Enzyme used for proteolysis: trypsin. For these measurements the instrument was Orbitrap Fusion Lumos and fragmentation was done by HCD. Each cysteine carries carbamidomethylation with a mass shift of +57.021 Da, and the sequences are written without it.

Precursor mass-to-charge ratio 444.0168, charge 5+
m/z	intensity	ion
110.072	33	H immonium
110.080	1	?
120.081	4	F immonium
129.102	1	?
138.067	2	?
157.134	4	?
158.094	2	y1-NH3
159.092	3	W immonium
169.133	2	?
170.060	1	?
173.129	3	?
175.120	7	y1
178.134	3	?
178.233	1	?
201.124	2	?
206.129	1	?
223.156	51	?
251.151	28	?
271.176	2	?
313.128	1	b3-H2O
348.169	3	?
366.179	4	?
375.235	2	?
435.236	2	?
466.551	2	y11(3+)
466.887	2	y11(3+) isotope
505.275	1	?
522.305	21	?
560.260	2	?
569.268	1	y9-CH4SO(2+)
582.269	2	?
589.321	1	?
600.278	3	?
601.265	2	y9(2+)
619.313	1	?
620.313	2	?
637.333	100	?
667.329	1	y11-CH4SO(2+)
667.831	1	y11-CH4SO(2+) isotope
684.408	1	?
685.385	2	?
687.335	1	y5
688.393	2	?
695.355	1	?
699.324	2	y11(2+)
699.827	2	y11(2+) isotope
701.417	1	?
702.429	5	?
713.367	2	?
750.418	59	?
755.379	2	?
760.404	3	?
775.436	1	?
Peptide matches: {"GSWVNKFPVEM(ox)THNHNFR": "weak"}
Precursor neutral mass: 2215.048 Da